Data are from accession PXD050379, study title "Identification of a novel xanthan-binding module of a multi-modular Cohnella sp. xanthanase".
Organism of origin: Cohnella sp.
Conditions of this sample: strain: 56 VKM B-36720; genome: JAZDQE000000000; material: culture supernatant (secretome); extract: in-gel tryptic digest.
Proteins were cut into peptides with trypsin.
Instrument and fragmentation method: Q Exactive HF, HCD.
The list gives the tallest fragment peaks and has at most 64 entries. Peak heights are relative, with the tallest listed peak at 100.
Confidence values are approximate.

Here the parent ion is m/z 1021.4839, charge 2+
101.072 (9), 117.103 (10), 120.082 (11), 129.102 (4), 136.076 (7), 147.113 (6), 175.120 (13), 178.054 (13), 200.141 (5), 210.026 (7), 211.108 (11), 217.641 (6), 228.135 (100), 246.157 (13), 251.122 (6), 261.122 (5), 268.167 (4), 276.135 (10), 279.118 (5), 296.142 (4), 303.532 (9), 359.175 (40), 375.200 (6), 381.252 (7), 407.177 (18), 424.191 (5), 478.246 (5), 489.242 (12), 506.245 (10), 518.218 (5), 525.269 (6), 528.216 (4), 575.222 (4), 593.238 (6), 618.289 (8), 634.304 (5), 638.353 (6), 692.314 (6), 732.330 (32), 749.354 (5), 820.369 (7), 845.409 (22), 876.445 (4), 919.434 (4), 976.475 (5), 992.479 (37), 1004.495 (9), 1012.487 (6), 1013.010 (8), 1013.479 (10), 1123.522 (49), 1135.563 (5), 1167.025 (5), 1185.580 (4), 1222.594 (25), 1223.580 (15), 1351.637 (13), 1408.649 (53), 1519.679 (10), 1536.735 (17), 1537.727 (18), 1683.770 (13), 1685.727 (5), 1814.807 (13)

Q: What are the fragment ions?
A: 101.072 [imm. Q], 120.082 [imm. F], 175.120 [y1], 200.141 [a2], 211.108 [b2-NH3], 228.135 [b2], 246.157 [y2], 251.122 [internal-MF-CO], 276.135 [internal-FQ], 279.118 [internal-MF], 359.175 [b3], 375.200 [y3], 407.177 [internal-QMF], 478.246 [a4], 489.242 [y4], 506.245 [b4], 618.289 [y5], 634.304 [b5], 732.330 [y6], 820.369 [b7], 845.409 [y7], 919.434 [b8], 992.479 [y8], 1012.487 [p-H2O++], 1123.522 [y9], 1222.594 [y10], 1351.637 [y11], 1408.649 [y12], 1519.679 [y13-NH3], 1683.770 [y14], 1814.807 [y15]

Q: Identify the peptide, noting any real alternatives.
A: VQMFQGEVMFINENEAR
Probability: 0.99

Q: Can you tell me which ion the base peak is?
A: The signal at m/z 228.135 corresponds to b2, namely the first 2 residues (VQ), charge 1+.

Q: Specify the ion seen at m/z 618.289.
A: What appears at m/z 618.289 is y5, namely the last 5 residues (ENEAR), charge 1+.

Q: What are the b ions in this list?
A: b2, b3, b4, b5, b7 and b8.

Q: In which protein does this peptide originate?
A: Dihydrolipoyl dehydrogenase (DFP98_109115, A0A3D9JTV7, Cohnella phaseoli), residues 112 to 128 (not unique: other genes encoding it, 1).